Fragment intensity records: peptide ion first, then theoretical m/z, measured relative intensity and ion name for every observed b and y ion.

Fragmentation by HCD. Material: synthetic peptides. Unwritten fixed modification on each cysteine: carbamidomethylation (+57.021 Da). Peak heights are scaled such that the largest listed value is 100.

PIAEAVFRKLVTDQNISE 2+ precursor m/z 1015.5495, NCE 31
1819.955/5 y16
1619.875/5 y14
1568.880/7 b14
1548.838/5 y13
1449.770/12 y12
1440.821/39 b13
1325.794/12 b12
1302.701/12 y11
1224.746/59 b11
1146.600/5 y10
1125.678/41 b10
1012.594/27 b9
967.023/5 y17^2
942.023/20 b17^2
910.481/12 y16^2
905.421/7 y8
898.507/61 b16^2
884.499/71 b8
841.965/100 b15^2
810.441/5 y14^2
806.353/12 y7
784.943/22 b14^2
728.398/17 b7
720.914/32 b13^2
705.305/5 y6
663.401/7 b12^2
612.877/7 b11^2
590.278/22 y5
581.329/32 b6
563.343/5 b10^2
482.261/51 b5
462.219/7 y4
411.224/44 b4
348.177/5 y3
282.181/54 b3
235.092/24 y2
211.144/63 b2
148.060/7 y1

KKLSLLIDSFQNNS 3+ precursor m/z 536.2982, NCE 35
1145.693/3 b10
998.624/8 b9
911.592/7 b8
796.565/13 b7
751.422/4 b13^2
683.481/100 b6
637.379/15 b11^2
573.350/11 b10^2
570.397/50 b5
499.816/24 b9^2
462.194/3 y4
457.313/12 b4
456.300/27 b8^2
398.786/15 b7^2
370.281/21 b3
342.244/33 b6^2
334.136/9 y3
285.702/8 b5^2
257.197/17 b2
220.093/25 y2
129.102/50 b2^2
106.050/59 y1

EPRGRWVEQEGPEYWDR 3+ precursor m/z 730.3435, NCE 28
1007.956/57 b16^2
922.405/43 y7
865.384/29 y6
857.403/14 b14^2
775.871/43 b13^2
711.350/29 b12^2
639.289/29 y4
634.313/29 b10^2
569.791/14 b9^2
505.762/29 b8^2
441.241/14 b7^2
175.119/100 y1

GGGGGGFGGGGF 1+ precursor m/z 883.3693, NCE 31
769.326/25 y10
718.290/25 b11
712.305/28 y9
661.269/26 b10
655.283/30 y8
604.247/22 b9
598.262/48 y7
547.226/29 b8
541.241/100 y6
490.204/52 b7
394.172/94 y5
343.136/75 b6
337.151/38 y4
286.115/60 b5
280.129/33 y3
229.093/80 b4
223.108/43 y2
172.072/20 b3
166.086/30 y1

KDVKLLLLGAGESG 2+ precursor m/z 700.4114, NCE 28
1271.721/8 y13
1237.751/27 b12
1156.694/11 y12
1108.709/23 b11
1057.625/6 y11
1051.687/46 b10
980.650/23 b9
929.530/5 y10
923.629/100 b8
816.446/13 y9
810.545/68 b7
703.362/32 y8
697.461/56 b6
662.895/44 b13^2
619.379/91 b12^2
590.278/58 y7
584.377/33 b5
554.858/12 b11^2
526.347/7 b10^2
477.194/60 y6
471.293/31 b4
462.318/5 b8^2
420.173/11 y5
349.135/13 y4
343.198/21 b3
292.114/8 y3
244.129/17 b2
163.071/72 y2

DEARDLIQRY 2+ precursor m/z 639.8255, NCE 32
941.469/10 b8
813.410/21 b7
807.436/19 y6
700.326/15 b6
692.409/23 y5
587.242/20 b5
582.312/89 y9^2
579.325/13 y4
549.289/21 b9^2
517.791/100 y8^2
482.272/2 y7^2
472.215/7 b4
466.241/11 y3
338.182/6 y2
316.114/3 b3
245.077/17 b2
182.081/8 y1

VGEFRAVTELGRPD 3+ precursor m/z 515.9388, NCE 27
989.505/6 b9
860.462/2 b8
787.394/10 y7
759.415/7 b7
723.870/100 y13^2
695.360/26 y12^2
686.347/14 y6
660.346/7 b6
658.359/1 b12^2
630.838/20 y11^2
557.304/27 y5
495.256/3 b9^2
444.220/35 y4
430.735/3 b8^2
394.201/4 y7^2
387.199/1 y3
380.211/3 b7^2
330.677/3 b6^2
286.140/3 b3
279.156/5 y5^2
231.098/13 y2
157.097/12 b2

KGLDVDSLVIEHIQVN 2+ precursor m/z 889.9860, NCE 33
1419.784/6 b13
1365.737/2 y12
1306.700/9 b12
1266.669/4 y11
1169.641/38 b11
1151.642/6 y10
1064.610/1 y9
1040.599/12 b10
951.526/4 y8
927.515/23 b9
852.457/6 y7
828.446/14 b8
823.959/27 b15^2
774.425/74 b14^2
739.373/6 y6
715.362/5 b7
710.396/40 b13^2
653.854/100 b12^2
628.330/16 b6
610.331/16 y5
585.324/4 b11^2
520.803/5 b10^2
513.303/13 b5
473.272/3 y4
464.261/4 b9^2
414.235/22 b4
360.188/13 y3
299.208/10 b3
232.129/8 y2
186.124/5 b2
133.061/17 y1

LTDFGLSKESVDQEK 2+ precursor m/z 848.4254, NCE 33
1582.760/3 y14
1549.738/5 b14
1481.712/18 y13
1420.695/4 b13
1366.685/14 y12
1292.637/21 b12
1219.616/63 y11
1177.610/8 b11
1162.595/21 y10
1049.511/100 y9
991.509/13 b9
962.479/38 y8
862.467/4 b8
834.384/46 y7
791.883/50 y14^2
775.373/5 b14^2
741.360/53 y13^2
734.372/6 b7
705.341/41 y6
683.846/78 y12^2
647.340/14 b6
646.822/2 b12^2
618.309/14 y5
610.312/30 y11^2
581.801/5 y10^2
534.256/30 b5
525.259/7 y9^2
519.241/44 y4
481.743/2 y8^2
477.234/4 b4
404.214/33 y3
330.166/50 b3
276.155/37 y2
215.139/28 b2
147.113/33 y1

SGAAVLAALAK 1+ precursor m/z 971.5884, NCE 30
825.483/13 b10
754.446/53 b9
641.362/100 b8
586.392/36 y6
570.325/54 b7
499.287/35 b6
473.308/40 y5
402.271/43 y4
386.203/47 b5
331.234/21 y3
287.135/40 b4
216.098/11 b3
147.113/12 y1

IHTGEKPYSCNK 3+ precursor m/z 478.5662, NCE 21
768.334/8 y6
671.282/2 y5
666.357/4 b6
660.804/8 y11^2
644.293/2 b11^2
592.274/100 y10^2
541.750/9 y9^2
538.262/4 b5
508.218/3 y4
463.740/2 b8^2
384.671/19 y6^2
382.208/1 b7^2
352.198/3 b3
251.150/32 b2